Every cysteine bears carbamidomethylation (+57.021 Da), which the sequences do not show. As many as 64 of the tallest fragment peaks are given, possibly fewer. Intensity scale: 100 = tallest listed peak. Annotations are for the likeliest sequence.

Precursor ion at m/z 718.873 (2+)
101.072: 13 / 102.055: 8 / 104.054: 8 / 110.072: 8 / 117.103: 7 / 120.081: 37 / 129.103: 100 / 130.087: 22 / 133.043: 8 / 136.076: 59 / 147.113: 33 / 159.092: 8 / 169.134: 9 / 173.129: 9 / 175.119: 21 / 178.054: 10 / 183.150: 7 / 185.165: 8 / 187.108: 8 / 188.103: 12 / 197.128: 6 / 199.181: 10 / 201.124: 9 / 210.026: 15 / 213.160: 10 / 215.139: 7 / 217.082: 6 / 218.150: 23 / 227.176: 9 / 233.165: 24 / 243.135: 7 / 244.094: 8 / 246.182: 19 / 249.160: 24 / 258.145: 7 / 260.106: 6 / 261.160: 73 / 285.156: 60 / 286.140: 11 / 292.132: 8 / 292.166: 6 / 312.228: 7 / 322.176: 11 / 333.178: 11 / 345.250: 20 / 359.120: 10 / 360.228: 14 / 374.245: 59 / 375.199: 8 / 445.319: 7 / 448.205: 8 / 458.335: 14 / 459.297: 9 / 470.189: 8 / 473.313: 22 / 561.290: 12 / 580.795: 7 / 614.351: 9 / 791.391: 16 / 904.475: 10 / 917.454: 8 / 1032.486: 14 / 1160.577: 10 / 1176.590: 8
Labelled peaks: 147.113: y1 +K; 218.150: y2 +A; 333.178: y3 +D; 448.205: y4 +D; 561.290: y5 +L; 917.454: y8 +DQI; 1032.486: y9 +D; 1160.577: y10 +K; 580.795: y10^2; 129.103: y1-H2O; 130.087: y1-NH3; 201.124: y2-NH3; 249.160: a2; 359.120: internal DDQ; 101.072: imm(Q); 136.076: imm(Y)
Ranked matches:
1. LYKDDQILDDAK (confidence 0.99)
Modified residues: none; Share of listed intensity explained: 35%; Cleavages seen: 8 of 11; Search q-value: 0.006; Order not shown by the fragments: L1-Y2, D5-I7

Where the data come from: The protease here was trypsin. These are HCD spectra acquired on Q Exactive.